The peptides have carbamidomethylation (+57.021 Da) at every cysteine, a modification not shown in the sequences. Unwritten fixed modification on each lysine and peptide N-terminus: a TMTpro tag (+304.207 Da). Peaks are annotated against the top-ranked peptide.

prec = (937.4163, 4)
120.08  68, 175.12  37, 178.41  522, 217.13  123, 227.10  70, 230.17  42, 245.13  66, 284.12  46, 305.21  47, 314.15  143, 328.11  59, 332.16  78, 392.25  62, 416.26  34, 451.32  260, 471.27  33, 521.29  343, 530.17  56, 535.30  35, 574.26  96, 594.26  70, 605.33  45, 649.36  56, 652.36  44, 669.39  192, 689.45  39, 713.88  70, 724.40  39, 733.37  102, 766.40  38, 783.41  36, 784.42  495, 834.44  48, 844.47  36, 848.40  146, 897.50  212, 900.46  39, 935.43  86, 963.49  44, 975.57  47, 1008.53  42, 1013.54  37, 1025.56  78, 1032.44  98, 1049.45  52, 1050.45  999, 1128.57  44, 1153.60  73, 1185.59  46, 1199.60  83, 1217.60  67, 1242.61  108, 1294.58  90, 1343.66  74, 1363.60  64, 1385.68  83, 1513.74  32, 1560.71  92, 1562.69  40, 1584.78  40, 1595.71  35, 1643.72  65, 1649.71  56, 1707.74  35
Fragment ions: 1050.45 b7 | 784.42 y3 | 521.29 b2 | 451.32 y1 | 897.50 y4 | 669.39 y2 | 848.40 b5 | 314.15 int(PFS-H2O) | 217.13 int(PF-CO) | 1242.61 y7 | 733.37 b4 | 1032.44 b7-H2O | 1560.71 y10 | 1294.58 b9 | 935.43 b6 | 332.16 int(PFS) | 1025.56 y5 | 1343.66 y8 | 227.10 int(EP) | 594.26 int(PFSFD) | 120.08 imm(F) | 245.13 int(PF) | 1363.60 b10-H2O | 392.25 b1 | 328.11 int(PDD) | 530.17 int(PDDSD) | 305.21 intact tag | 1185.59 y6 | 284.12 int(GPE) | 652.36 y2-NH3 | 1008.53 y5-NH3 | 766.40 y3-H2O | 1707.74 y11
First choice: SEPDDSDPFSFDGPEIM(+15.99)GCTGCQIDW(+31.99)K 90%
Modifications: oxidation on M17 and dioxidation on W26
Monoisotopic mass: 3745.6355 Da
Mass error: +0.1 ppm
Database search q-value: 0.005
Observed mass: 3745.636 Da
Order taken from the database: P3-D4, P8-F9, S10-I16, G18-C19

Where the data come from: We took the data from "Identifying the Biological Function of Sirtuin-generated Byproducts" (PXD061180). The biological source of the sample is Homo sapiens. Conditions of this sample: strain: HCT116; material: cell lysate; extract: soluble fraction after 48-58 °C heat gradient; multiplexed treatments: water control, O-acetyl-ADP-ribose, ADP-ribose, nicotinamide, NAD, AMP (1 mM each). Proteins were cut into peptides with trypsin. Run on Orbitrap Fusion Lumos, fragmented with HCD.